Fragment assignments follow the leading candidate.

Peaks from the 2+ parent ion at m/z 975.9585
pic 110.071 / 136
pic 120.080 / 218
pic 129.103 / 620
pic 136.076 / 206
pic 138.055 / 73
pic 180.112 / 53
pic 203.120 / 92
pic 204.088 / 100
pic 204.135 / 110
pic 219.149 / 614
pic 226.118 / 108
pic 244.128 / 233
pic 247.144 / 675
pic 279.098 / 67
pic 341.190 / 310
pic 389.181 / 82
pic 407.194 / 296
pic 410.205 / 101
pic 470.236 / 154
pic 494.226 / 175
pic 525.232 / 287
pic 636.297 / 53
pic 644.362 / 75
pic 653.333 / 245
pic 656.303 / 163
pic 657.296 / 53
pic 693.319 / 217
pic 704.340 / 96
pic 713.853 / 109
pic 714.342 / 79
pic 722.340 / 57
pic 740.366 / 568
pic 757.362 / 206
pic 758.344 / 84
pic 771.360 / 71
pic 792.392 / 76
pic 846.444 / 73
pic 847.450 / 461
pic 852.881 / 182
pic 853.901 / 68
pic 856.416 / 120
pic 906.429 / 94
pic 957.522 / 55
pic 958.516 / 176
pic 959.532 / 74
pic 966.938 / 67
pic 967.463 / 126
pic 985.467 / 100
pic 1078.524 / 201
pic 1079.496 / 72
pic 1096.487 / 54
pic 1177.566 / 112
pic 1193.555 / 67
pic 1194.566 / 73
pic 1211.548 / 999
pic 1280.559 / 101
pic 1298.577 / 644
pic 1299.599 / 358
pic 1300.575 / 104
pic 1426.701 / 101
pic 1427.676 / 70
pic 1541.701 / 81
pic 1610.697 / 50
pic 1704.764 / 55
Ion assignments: 204.135 is y2 | 341.190 is y3 | 470.236 is y4 | 656.303 is y6 | 757.362 is y7 | 856.416 is y8 | 985.467 is y9 | 1211.548 is y11 | 1298.577 is y12 | 1426.701 is y13 | 713.853 is y13^2 | 1541.701 is y14 | 771.360 is y14^2 | 1704.764 is y15 | 852.881 is y15^2 | 247.144 is b2 | 410.205 is b3 | 525.232 is b4 | 653.333 is b5 | 740.366 is b6 | 1194.566 is b10 | 1610.697 is b14 | 129.103 is y1-H2O | 1096.487 is y10-H2O | 1193.555 is y11-H2O | 1280.559 is y12-H2O | 636.297 is b5-NH3 | 722.340 is b6-H2O | 219.149 is a2 | 966.938 is precursor-H2O^2 | 967.463 is precursor-NH3^2 | 244.128 is DK internal | 279.098 is YD internal | 407.194 is YDK internal | 494.226 is YDKS internal | 110.071 is Imm-H | 120.080 is Imm-F | 136.076 is Imm-Y
Call: FVYDKSPEEVTGEEHGK
ID confidence: 99%
Other possibilities: -
PTMs: none
Formula: C86H127N21O31
Precursor error: +0.9 ppm
Bond coverage: 12 of 16
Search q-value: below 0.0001
Order taken from the database: F1-V2, P7-E8, G12-E13, G16-K17

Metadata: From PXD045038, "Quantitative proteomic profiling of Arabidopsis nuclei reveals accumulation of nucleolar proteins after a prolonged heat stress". Material from Arabidopsis thaliana was analysed. Sample details: strain: Col-0; material: seedling nuclei; time: 15-day-old seedlings; medium: MS medium with 1% sucrose; extract: nuclear protein extract. Enzymatic digestion was performed using trypsin. The instrument used was Q Exactive Plus.